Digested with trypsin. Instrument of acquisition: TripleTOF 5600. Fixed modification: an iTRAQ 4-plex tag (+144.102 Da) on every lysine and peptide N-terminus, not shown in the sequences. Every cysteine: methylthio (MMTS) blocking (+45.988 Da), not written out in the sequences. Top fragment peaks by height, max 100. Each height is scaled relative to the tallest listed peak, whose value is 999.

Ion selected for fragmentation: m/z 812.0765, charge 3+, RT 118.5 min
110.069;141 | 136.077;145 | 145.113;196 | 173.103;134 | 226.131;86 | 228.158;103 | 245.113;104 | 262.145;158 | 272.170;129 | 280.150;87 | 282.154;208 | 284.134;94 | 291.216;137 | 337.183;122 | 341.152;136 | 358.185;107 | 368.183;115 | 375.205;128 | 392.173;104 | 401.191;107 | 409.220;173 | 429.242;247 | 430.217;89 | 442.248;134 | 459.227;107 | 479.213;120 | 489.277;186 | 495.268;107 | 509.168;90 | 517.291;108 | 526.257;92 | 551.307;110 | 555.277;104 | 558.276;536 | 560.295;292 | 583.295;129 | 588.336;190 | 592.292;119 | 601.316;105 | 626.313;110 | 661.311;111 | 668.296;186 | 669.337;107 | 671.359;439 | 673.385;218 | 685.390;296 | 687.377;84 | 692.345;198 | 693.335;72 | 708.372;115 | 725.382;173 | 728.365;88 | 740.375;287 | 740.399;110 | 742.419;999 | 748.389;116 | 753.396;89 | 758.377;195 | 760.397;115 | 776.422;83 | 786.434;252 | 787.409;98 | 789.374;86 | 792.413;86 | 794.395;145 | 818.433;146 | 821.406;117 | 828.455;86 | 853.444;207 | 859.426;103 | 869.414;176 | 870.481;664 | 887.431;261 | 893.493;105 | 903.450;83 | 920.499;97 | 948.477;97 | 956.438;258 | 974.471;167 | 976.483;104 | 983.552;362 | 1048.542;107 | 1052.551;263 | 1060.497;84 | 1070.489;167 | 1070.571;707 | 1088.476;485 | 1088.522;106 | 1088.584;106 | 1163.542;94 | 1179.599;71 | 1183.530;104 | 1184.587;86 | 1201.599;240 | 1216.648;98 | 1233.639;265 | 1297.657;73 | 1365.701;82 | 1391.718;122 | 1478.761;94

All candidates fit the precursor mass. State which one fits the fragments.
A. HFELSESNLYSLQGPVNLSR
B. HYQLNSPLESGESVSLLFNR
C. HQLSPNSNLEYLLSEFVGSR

The answer is A. Matching the b and y ions to the spectrum gives 14 for A, 1 for B and 0 for C.

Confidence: 99%
Peak identities:
742.419 → y7
870.481 → y8
558.276 → b3
671.359 → b4
983.552 → y9
685.390 → y6
740.375 → b5-H2O
1233.639 → y11
887.431 → b6
429.242 → b2
1201.599 → b9
853.444 → y8-NH3
588.336 → y5
489.277 → y4
869.414 → b6-H2O
725.382 → y7-NH3
1070.489 → b8-H2O
974.471 → b7
136.077 → imm. Y
110.069 → imm. H
592.292 → b9-H2O^2
1088.522 → b8
1216.648 → y11-NH3
1184.587 → b9-NH3